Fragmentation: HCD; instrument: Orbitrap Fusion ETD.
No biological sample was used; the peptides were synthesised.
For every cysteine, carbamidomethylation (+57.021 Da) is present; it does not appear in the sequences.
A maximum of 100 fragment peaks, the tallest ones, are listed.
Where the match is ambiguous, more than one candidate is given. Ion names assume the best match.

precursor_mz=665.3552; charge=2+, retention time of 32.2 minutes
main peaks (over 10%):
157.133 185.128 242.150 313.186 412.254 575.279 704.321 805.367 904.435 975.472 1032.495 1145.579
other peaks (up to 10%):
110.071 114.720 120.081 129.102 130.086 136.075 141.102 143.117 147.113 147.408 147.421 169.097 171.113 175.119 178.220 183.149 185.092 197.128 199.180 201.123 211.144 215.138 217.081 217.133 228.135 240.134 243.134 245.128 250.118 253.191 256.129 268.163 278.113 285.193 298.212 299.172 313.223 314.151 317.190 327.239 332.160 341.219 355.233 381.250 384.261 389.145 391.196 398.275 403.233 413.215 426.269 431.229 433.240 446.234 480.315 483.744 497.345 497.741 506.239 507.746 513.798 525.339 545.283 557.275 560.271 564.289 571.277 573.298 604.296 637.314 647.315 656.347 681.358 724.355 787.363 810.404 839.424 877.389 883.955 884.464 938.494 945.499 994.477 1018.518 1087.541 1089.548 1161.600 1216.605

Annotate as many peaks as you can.
y(1) +R at 175.119 | y(3) +AA at 317.190 | y(4) +E at 446.234 | y(5) +E at 575.279 | y(6) +E at 704.321 | y(7) +T at 805.367 | y(8) +V at 904.435 | y(9) +A at 975.472 | y(10) +G at 1032.495 | y(11) +L at 1145.579 | y(11)^2 at 573.298 | y(12) +A at 1216.605 | b(2) +LA at 185.128 | b(3) +L at 298.212 | b(4) +G at 355.233 | b(5) +A at 426.269 | b(6) +V at 525.339 | b(9) +TEE at 884.464 | y(7)-18 at 787.363 | y(10)-18^2 at 507.746 | y(11)-18^2 at 564.289 | a(2) at 157.133 | a(4) at 327.239 | a(5) at 398.275 | a(6) at 497.345 | prec-18^2 at 656.347 | LG-28 internal at 143.117 | LG internal at 171.113 | VT internal at 201.123 | GAV internal at 228.135 | ALG internal at 242.150 | ALGA internal at 313.186 | LGAV internal at 341.219

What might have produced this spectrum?
1. LALGAVTEEEAAR (99%)

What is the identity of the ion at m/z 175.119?
The ion y(1) accounts for m/z 175.119: the last residue (R), charge 1+.